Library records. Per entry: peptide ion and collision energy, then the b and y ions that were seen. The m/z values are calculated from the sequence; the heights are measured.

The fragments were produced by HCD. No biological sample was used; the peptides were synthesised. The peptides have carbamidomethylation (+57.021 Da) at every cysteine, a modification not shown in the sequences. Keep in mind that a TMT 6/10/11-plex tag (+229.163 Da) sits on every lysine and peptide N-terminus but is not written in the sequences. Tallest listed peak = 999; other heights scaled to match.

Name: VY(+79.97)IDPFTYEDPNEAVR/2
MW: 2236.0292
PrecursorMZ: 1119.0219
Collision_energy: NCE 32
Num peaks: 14
175.1190 80 y1
274.1874 10 y2
329.2386 120 b1
345.2245 50 y3
474.2671 10 y4
572.2683 80 b2
685.3524 999 b3
800.3793 719 b4
929.4323 20 y8
1044.5005 30 b6
1092.4956 30 y9
1193.5433 20 y10
1437.6644 320 y12
1552.6914 170 y13

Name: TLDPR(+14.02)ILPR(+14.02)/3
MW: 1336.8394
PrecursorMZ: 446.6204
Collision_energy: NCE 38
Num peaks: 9
189.1346 50 y1
286.1874 30 y2
331.2179 80 b1
341.7398 10 y5^2
390.2661 999 y6^2
399.2714 40 y3
444.3019 60 b2
512.3555 100 y4
559.3289 400 b3

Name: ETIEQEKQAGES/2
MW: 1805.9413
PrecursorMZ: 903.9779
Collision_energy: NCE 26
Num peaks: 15
359.2128 110 b1
460.2605 110 b2
573.3445 150 b3
658.8768 140 b7^2
702.3871 160 b4
722.9060 490 b8^2
758.4246 519 b9^2
786.9353 200 b10^2
830.4457 140 b5
848.4675 170 y6
851.4566 999 b11^2
959.4883 180 b6
1105.5687 210 y8
1234.6113 210 y9
1448.7430 170 y11

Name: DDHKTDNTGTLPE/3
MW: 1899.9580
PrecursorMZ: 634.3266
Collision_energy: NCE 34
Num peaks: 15
148.0604 30 y1
245.1132 999 y2
345.1971 50 b1
358.1973 30 y3
460.2241 120 b2
477.7741 60 b4^2
528.2979 30 b5^2
585.8114 260 b6^2
597.2830 10 b3
642.8329 80 b7^2
693.3567 40 b8^2
721.3779 20 y11^2
721.8674 150 b9^2
772.3913 290 b10^2
828.9333 110 b11^2

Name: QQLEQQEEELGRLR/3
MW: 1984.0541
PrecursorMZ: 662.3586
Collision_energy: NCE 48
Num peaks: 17
175.1190 509 y1
251.1664 30 y4^2
288.2030 170 y2
307.7085 110 y5^2
358.2288 879 b1
372.2298 30 y6^2
436.7511 20 y7^2
444.3041 10 y3
486.2874 999 b2
501.3256 30 y4
599.3714 270 b3
614.4097 30 y5
728.4140 180 b4
743.4523 20 y6
856.4726 60 b5
872.4948 10 y7
984.5312 30 b6

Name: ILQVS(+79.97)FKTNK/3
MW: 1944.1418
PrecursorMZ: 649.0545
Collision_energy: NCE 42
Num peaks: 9
343.2543 999 b1
376.2757 440 y1
456.3383 569 b2
474.8158 110 y4^2
490.3187 220 y2
548.3500 270 y5^2
584.3969 500 b3
591.3663 380 y3
683.4653 120 b4

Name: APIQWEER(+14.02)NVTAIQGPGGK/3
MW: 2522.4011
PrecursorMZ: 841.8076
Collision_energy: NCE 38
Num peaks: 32
294.1894 140 y4^2
301.2073 999 b1
376.2757 190 y1
398.2601 50 b2
433.2972 110 y2
490.3187 110 y3
511.3441 200 b3
587.3714 529 y4
627.3456 40 b8^2
639.4027 230 b4
644.3929 799 y5
684.3671 40 b9^2
720.9279 140 y12^2
733.9013 60 b10^2
772.4515 300 y6
784.4252 120 b11^2
785.4492 280 y13^2
819.9437 170 b12^2
825.4821 130 b5
876.4857 100 b13^2
885.5355 150 y7
940.5150 130 b14^2
943.0101 90 y15^2
954.5247 150 b6
956.5726 100 y8
969.0258 90 b15^2
1007.0394 90 y16^2
1057.6204 110 y9
1063.5814 60 y17^2
1083.5673 190 b7
1112.1078 549 y18^2
1751.9642 50 b13

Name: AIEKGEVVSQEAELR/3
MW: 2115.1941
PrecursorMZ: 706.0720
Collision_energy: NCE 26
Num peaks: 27
175.1190 180 y1
288.2030 769 y2
301.2073 90 b1
414.2914 50 b2
417.2456 20 y3
450.7996 100 b4^2
479.3103 50 b5^2
488.2827 200 y4
543.3340 100 b3
543.8316 320 b6^2
593.3658 270 b7^2
617.3253 30 y5
642.9000 280 b8^2
686.4160 130 b9^2
745.3839 30 y6
750.4453 90 b10^2
787.4410 140 y12^2
814.9666 330 b11^2
832.4159 120 y7
850.4852 170 b12^2
851.9623 90 y13^2
908.5043 100 y14^2
915.0065 999 b13^2
931.4843 80 y8
971.5485 190 b14^2
1030.5527 80 y9
1216.6168 30 y11